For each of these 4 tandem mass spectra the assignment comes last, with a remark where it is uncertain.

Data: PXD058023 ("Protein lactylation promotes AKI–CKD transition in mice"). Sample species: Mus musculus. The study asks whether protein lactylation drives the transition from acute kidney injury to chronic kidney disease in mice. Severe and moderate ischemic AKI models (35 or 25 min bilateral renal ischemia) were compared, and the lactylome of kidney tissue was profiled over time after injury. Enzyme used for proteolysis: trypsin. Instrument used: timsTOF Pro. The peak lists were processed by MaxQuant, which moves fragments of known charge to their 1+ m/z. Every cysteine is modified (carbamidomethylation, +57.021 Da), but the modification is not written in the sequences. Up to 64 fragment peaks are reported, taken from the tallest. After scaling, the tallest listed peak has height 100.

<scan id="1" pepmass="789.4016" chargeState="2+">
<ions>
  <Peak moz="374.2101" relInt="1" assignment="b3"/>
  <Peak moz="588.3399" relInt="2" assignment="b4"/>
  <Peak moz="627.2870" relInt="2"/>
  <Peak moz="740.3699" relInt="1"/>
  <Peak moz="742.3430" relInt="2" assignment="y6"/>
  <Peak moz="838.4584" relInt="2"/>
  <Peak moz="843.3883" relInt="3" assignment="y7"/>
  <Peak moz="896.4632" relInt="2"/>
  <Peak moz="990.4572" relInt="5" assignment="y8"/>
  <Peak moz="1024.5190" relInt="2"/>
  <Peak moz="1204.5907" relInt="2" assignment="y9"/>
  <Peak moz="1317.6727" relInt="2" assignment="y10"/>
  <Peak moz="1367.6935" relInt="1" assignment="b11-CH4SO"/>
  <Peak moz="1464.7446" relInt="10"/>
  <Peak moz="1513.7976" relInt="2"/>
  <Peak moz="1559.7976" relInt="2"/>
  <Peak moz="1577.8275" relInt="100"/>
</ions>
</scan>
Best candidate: M(ox)LLK(hib)FTDTMTFK (0.40) or something else (0.60)

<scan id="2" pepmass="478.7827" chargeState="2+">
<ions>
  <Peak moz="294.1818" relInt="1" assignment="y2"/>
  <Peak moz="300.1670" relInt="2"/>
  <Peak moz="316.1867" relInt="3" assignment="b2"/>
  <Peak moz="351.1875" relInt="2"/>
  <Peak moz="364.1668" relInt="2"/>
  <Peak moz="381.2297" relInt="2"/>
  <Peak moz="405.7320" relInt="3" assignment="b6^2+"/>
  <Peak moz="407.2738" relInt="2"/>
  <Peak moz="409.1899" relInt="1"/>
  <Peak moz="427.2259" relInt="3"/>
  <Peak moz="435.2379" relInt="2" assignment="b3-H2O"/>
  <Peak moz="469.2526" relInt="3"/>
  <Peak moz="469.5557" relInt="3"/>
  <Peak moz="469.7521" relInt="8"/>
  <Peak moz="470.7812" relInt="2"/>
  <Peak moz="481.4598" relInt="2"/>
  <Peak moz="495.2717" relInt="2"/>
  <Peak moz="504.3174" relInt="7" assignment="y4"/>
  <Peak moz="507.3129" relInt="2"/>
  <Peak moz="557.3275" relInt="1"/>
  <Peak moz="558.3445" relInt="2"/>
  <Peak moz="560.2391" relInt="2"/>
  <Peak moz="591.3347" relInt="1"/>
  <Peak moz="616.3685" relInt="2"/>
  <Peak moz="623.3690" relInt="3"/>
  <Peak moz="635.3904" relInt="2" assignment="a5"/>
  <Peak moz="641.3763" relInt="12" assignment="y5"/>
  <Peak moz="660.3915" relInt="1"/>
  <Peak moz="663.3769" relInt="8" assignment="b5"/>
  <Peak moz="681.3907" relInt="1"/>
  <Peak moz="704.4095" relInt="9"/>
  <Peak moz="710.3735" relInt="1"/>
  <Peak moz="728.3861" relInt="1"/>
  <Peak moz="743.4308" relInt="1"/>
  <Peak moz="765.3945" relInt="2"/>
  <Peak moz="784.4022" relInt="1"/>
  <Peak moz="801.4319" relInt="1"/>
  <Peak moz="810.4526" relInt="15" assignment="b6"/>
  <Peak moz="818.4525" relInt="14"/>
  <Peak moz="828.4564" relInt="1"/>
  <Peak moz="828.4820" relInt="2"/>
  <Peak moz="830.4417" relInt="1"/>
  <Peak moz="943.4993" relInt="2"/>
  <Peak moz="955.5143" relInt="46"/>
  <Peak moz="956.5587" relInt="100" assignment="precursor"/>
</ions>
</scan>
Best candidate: K(hib)THPLFK (0.85) or something else (0.15)
Modifications: hydroxyisobutyrylation on K1
Explained intensity: 54%

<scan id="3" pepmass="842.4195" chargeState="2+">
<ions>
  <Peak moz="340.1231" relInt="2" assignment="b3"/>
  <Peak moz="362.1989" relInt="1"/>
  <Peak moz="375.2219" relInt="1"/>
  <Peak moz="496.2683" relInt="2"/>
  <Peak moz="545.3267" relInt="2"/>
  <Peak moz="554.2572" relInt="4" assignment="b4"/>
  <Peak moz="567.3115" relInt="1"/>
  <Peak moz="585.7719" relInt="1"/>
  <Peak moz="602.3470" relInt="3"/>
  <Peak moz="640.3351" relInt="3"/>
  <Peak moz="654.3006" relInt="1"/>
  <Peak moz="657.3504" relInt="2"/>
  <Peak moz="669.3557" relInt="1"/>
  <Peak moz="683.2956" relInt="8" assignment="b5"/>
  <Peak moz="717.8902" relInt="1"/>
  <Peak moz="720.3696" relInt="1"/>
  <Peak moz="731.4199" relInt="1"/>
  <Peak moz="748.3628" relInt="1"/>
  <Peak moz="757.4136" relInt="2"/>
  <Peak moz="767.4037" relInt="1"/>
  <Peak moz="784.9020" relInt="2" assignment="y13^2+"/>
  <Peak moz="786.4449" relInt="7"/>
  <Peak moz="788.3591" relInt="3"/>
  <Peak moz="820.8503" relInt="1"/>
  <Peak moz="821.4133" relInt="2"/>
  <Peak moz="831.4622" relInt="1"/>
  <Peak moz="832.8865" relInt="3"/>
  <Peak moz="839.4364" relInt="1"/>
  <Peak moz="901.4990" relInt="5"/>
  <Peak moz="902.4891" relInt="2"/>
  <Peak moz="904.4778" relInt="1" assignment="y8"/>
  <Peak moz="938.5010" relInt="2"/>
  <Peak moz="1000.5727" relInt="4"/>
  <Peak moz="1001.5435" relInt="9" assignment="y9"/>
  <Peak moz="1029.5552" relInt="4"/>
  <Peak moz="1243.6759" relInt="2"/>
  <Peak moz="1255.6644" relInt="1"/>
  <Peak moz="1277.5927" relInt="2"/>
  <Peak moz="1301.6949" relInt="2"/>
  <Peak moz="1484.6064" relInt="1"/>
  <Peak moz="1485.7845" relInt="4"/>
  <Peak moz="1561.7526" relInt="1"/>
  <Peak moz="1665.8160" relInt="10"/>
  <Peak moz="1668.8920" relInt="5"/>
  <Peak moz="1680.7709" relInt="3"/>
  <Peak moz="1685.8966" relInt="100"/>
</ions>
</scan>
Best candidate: DHSK(hib)EPPYGADILR (0.40) or something else (0.60)

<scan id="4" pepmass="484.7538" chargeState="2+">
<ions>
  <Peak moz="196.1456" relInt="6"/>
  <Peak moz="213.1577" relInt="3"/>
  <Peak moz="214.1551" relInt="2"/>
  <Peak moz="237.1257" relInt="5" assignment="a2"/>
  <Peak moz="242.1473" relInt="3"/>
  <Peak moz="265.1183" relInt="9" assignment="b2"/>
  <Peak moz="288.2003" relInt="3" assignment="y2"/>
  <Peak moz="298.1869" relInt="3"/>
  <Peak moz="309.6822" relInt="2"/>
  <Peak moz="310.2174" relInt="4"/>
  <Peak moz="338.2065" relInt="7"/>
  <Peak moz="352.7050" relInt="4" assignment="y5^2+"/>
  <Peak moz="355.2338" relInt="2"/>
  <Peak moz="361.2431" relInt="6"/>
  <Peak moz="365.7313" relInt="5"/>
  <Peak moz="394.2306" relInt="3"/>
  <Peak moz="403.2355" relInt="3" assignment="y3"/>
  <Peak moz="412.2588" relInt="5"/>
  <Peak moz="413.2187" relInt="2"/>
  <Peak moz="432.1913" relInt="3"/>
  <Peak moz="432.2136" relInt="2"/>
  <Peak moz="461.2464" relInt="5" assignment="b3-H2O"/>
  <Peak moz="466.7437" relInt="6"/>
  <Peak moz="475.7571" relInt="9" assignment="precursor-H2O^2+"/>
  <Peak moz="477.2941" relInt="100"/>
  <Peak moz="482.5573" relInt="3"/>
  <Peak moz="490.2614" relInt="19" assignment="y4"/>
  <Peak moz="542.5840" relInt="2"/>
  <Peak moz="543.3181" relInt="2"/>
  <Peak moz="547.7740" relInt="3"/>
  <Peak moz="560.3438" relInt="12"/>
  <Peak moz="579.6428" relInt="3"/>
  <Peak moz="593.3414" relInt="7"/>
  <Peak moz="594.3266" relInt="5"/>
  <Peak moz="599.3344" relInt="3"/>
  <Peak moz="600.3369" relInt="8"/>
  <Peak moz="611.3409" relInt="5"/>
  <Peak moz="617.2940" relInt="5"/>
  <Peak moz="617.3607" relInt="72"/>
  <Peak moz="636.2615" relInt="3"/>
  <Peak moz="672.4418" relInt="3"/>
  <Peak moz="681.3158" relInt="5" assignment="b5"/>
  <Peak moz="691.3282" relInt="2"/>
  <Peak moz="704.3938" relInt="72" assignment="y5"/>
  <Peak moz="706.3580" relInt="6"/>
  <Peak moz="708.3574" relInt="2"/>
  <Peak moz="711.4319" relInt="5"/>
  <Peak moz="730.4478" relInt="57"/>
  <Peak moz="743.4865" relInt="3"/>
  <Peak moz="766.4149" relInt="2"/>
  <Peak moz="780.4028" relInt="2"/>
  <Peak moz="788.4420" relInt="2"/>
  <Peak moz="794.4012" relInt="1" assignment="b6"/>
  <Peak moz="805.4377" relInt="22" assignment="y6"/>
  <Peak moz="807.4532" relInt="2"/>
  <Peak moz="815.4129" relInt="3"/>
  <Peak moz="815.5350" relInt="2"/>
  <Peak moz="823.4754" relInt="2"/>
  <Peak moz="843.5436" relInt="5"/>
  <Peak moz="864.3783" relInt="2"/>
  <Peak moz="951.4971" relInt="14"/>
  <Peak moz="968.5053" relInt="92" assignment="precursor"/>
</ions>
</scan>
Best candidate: YTK(hib)SDLR (0.90)
Modifications: hydroxyisobutyrylation on K3
Explained intensity: 38%